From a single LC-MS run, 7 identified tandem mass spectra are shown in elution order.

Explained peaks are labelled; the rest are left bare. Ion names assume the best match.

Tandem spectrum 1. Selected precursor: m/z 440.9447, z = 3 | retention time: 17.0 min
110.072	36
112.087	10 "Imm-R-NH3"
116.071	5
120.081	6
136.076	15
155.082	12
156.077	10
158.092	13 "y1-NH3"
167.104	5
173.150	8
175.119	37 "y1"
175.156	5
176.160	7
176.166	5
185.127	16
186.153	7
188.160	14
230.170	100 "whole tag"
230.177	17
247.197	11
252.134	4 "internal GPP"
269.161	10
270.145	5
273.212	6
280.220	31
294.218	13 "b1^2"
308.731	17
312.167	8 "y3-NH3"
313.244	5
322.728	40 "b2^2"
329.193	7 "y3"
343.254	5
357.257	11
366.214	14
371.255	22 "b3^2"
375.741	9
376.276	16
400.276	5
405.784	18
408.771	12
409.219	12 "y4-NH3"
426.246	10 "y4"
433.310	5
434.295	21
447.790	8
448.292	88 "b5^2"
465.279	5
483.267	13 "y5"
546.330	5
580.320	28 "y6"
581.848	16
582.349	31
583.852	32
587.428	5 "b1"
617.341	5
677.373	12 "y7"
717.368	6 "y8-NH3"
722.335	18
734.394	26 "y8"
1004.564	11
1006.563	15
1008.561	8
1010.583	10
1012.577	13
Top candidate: [TMT6plex]-K[TMT6plex]GPPGPPGR, very high, 99%

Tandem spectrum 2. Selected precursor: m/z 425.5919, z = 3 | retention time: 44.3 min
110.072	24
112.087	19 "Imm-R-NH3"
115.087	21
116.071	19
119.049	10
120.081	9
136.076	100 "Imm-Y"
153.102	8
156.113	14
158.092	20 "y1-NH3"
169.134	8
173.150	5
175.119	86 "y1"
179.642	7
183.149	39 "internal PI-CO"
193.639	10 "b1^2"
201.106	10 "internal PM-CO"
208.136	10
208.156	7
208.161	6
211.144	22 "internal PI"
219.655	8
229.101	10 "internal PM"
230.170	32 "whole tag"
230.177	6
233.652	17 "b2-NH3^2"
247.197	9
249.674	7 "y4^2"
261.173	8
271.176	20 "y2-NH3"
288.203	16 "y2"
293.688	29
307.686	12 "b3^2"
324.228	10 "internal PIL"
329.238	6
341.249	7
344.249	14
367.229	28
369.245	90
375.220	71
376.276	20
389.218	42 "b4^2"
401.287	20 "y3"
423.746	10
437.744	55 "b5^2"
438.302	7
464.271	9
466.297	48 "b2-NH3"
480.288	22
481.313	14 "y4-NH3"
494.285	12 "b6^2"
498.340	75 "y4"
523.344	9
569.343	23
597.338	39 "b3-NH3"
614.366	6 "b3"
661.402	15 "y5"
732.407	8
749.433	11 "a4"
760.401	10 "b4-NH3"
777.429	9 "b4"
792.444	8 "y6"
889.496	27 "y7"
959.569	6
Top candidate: [TMT6plex]-RPMYPILR, very high, 99%

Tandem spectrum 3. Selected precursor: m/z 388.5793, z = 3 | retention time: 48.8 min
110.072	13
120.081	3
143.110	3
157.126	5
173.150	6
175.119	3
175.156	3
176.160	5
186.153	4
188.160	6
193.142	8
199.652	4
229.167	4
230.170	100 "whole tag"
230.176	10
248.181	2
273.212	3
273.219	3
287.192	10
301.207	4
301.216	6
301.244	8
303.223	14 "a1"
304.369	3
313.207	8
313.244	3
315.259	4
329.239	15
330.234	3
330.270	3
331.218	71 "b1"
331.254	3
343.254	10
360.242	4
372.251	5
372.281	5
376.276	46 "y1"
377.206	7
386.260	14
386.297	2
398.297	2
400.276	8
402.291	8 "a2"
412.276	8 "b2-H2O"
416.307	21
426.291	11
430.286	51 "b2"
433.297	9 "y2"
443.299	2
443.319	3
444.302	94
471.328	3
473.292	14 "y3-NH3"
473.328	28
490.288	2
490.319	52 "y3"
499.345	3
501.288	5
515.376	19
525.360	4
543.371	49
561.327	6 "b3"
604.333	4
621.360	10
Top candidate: [TMT6plex]-TVMIGGK[TMT6plex], very high, 98%

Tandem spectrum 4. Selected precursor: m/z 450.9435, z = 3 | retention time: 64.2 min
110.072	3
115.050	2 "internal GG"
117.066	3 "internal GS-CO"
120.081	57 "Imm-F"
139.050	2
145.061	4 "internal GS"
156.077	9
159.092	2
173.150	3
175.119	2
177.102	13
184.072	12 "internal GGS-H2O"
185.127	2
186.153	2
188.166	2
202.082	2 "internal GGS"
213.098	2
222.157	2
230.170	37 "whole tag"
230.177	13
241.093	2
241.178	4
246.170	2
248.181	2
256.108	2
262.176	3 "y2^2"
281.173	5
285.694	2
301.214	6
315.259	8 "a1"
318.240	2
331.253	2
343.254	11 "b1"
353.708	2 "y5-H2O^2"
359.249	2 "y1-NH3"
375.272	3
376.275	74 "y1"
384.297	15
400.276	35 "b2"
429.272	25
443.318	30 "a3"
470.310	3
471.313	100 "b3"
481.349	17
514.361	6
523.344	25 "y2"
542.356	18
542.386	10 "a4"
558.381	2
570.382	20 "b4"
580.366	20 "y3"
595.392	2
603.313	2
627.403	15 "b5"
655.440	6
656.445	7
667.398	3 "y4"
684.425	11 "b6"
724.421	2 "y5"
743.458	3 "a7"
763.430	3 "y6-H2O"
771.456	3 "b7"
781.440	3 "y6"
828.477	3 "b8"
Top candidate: [TMT6plex]-LGAVGGSGFK[TMT6plex], very high, 99%

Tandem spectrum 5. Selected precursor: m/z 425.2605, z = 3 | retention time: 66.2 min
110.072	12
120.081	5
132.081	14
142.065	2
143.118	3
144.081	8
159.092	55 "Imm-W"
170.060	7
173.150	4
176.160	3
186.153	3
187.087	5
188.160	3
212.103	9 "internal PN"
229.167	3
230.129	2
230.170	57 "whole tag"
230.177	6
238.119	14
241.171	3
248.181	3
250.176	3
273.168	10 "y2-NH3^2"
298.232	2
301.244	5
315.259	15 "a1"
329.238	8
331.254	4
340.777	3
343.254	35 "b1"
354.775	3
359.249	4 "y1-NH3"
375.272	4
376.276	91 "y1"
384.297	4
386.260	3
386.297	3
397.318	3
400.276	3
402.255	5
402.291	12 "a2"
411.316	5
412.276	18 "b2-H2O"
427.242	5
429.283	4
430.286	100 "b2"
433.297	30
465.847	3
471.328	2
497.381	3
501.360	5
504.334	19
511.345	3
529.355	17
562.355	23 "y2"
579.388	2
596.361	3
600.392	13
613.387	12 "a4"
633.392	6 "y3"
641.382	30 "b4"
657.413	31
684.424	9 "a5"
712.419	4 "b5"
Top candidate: [TMT6plex]-LSPNAWK[TMT6plex], very high, 98%
Probably co-isolated: [TMT6plex]-VTVAGLAGK[TMT6plex] (3+), giving 433.297 y2 | 504.334 y3 | 529.355 b3 | 600.392 b4 | 657.413 b5

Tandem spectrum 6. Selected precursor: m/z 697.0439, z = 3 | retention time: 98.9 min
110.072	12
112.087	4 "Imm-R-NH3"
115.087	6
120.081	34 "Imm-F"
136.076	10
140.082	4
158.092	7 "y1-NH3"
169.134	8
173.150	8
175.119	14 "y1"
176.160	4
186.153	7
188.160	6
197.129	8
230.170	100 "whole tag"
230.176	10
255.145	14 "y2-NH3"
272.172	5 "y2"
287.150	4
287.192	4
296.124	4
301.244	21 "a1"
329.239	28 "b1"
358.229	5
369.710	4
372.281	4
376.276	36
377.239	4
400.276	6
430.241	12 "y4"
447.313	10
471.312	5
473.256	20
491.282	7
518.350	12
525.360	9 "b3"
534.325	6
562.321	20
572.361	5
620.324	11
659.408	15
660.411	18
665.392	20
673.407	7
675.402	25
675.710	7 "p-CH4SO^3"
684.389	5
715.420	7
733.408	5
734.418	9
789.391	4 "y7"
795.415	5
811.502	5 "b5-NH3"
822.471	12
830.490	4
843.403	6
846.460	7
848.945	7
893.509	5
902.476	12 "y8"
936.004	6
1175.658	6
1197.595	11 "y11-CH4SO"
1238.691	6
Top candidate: [TMT6plex]-VPVFRPM[Oxidation]DLMVEASPR, high, 90%
Probably co-isolated: [TMT6plex]-FNALFAQGNYSEAAK[TMT6plex] (3+), giving 376.276 y1 | 447.313 y2 | 491.282 b2 | 518.350 y3 | 562.321 b3 | 675.402 b4 | 822.471 b5 | 893.509 b6

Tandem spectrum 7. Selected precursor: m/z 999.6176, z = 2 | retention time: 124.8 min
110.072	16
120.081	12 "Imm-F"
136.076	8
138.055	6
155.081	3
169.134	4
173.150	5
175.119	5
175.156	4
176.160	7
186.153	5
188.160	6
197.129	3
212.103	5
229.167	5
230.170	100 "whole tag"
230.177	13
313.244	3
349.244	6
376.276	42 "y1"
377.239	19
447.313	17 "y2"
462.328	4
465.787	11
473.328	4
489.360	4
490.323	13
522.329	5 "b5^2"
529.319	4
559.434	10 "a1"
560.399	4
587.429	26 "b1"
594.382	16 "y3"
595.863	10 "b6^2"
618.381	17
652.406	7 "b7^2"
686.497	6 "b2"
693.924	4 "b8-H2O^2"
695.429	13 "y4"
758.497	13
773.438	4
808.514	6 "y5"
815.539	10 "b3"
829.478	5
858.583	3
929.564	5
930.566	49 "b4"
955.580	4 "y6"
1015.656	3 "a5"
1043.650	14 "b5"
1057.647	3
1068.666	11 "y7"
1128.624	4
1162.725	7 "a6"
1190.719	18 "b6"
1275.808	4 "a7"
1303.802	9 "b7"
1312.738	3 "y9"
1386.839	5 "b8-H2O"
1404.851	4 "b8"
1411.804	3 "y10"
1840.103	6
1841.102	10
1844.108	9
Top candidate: [TMT6plex]-K[TMT6plex]VEDLFLTFAK[TMT6plex], very high, 99%
Probably co-isolated: [TMT6plex]-FIQPNIGELPTALK[TMT6plex] (2+), giving 489.360 y2 | 490.323 b2 | 560.399 y3 | 618.381 b3 | 758.497 y5 | 829.478 b5 | 1057.647 y8 | 1128.624 b8

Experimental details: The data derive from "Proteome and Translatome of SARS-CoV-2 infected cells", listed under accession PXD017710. Sample from Homo sapiens. Human cells were infected with SARS-CoV-2 and their proteome and translatome were profiled at 2, 6, 10 and 24 hours after infection. Samples were multiplexed with TMT labelling, with a bridge channel of control sample, and the pooled multiplex was fractionated by high-pH reversed-phase chromatography. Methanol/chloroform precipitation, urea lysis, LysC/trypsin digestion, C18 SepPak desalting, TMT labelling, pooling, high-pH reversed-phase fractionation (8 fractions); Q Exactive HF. The sample: run type: fraction series; material: cells; fraction: 7. The protein sample was treated with trypsin for digestion. Fragment spectra were generated by HCD and measured on Q Exactive HF.